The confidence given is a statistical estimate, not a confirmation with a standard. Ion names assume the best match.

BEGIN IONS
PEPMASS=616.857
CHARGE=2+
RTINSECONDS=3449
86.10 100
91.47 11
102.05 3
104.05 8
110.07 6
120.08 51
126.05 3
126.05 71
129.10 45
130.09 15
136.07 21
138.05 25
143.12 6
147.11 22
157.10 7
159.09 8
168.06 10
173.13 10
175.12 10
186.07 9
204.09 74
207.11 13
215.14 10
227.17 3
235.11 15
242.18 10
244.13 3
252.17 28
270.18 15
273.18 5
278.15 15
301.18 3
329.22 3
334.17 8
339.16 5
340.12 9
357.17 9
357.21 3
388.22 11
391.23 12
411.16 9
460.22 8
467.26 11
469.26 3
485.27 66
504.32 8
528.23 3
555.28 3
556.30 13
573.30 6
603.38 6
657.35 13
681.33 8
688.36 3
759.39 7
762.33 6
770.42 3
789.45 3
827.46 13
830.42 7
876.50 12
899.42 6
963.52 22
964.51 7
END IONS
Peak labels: y1+ +K 147.11; y2+ +M 278.15; y3+ +L 391.23; y4+ +L 504.32; y5+ +V 603.38; y6+ +W 789.45; y7+ +S 876.50; y8+ +S 963.52; b1+ +[Formyl]-K 157.10; b2+ +L 270.18; b3+ +S 357.21; y1-NH3+ 130.09; b2-H2O+ 252.17; a1+ 129.10; a2+ 242.18; a3+ 329.22; SSWV internal 460.22; Imm-L/I 86.10; Imm-M 104.05; Imm-W 159.09
Best match: [Formyl]-KLSSWVLLMK
How sure: 0.65
Also possible: K[Formyl]LSSWVLLMK (confidence 0.25)
Positional isomers that this scan does not fully resolve.
Observed mass: 1231.699 Da

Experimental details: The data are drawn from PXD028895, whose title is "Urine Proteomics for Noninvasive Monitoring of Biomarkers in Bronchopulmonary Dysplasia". The sample was obtained from Homo sapiens. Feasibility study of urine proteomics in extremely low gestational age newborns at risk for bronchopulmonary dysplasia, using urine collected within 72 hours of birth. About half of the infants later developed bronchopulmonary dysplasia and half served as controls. Conditions of this sample: material: urine; time: within 72 hours of birth; extract: MStern Blotting tryptic digest. The sample was digested using trypsin. Acquisition: HCD on Q Exactive.